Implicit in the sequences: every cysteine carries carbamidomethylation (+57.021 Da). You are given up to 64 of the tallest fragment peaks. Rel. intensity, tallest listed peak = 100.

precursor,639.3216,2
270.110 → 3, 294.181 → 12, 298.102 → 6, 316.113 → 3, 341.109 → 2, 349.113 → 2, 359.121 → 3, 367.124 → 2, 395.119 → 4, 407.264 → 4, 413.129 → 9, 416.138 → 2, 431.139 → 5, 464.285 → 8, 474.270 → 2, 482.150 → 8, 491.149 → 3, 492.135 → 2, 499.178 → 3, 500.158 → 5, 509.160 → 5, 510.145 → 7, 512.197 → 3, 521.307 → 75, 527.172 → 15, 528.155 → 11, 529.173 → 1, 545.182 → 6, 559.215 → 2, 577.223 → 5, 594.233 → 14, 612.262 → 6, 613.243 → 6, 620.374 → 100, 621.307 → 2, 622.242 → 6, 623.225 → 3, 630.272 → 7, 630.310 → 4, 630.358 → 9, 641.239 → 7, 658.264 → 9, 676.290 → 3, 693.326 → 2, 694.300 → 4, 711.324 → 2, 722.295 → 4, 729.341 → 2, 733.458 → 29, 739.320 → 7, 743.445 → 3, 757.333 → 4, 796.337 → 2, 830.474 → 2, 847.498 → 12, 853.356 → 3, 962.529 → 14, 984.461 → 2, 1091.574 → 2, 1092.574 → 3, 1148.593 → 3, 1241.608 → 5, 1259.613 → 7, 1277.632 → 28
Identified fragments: 294.18 -> y2; 298.10 -> b3-H2O; 316.11 -> b3; 341.11 -> internal-EDN-H2O; 359.12 -> internal-EDN; 407.26 -> y3; 413.13 -> b4-H2O; 416.14 -> internal-GEDN; 431.14 -> b4; 464.29 -> y4; 521.31 -> y5; 527.17 -> b5-H2O; 528.16 -> b5-NH3; 545.18 -> b5; 620.37 -> y6; 630.27 -> a6; 630.31 -> precursor-H2O^2; 641.24 -> b6-NH3; 658.26 -> b6; 729.34 -> a7; 733.46 -> y7; 739.32 -> b7-H2O; 757.33 -> b7; 830.47 -> y8-NH3; 847.50 -> y8; 962.53 -> y9; 984.46 -> b10; 1091.57 -> y10; 1092.57 -> y10 iso1; 1148.59 -> y11; 1277.63 -> precursor
Ranking:
1. EGEDNIVGGIFK [0.99]
PTMs: none
Mass error: -1.0 ppm
Share of listed intensity explained: 74%
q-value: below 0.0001
From protein: Ribonuclease G (Amuc_0541, B2UP09)
Protein positions: 33-44

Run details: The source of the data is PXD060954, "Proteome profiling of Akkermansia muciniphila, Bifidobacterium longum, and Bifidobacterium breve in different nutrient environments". Organism of origin: Akkermansia muciniphila ATCC BAA-835. Conditions of this sample: strain: ATCC BAA-835; treatment: monoculture; medium: BHI base medium; material: cell pellet; time: 24 h. Protease used: trypsin. Mass spectrometer used: timsTOF Pro.